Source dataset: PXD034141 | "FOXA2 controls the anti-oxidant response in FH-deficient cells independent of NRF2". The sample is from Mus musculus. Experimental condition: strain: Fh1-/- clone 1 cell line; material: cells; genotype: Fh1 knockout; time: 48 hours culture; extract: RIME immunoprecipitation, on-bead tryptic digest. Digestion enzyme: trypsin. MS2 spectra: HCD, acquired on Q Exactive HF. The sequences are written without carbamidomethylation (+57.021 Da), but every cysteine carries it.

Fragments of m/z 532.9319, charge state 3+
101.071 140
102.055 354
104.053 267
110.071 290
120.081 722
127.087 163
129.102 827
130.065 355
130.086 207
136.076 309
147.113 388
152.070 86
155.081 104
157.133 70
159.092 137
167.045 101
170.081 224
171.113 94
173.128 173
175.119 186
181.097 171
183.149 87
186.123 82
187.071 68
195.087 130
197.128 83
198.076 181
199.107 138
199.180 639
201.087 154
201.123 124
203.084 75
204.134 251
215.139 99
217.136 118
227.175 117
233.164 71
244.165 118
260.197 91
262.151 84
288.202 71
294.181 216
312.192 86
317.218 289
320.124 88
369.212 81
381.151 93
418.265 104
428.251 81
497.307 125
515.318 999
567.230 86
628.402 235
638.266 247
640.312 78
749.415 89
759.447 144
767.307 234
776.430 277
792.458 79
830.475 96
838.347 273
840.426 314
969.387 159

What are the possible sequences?
GHGEWAEAMLPTLGK
Estimated probability: 0.99

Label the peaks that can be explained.
515.32 is y5, 129.10 is y1-H2O, 147.11 is y1, 102.06 is immonium E, 110.07 is immonium H, 317.22 is y3, 838.35 is b8, 104.05 is immonium M, 204.13 is y2, 638.27 is b6, 628.40 is y6, 767.31 is b7, 294.18 is internal LPT-H2O, 130.09 is y1-NH3, 969.39 is b9, 759.45 is y7, 159.09 is immonium W, 195.09 is b2, 497.31 is y5-H2O, 201.12 is y4-NH3^2+, 418.27 is y4, 830.48 is y8, 381.15 is b4, 567.23 is b5, 312.19 is internal LPT, 186.12 is y2-H2O, 369.21 is internal PTLG

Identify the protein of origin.
E3 ubiquitin-protein ligase MIB1 (Mib1, Q80SY4), residues 354 to 368.

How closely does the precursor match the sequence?
Theoretical m/z 532.9328; mass error -1.7 ppm.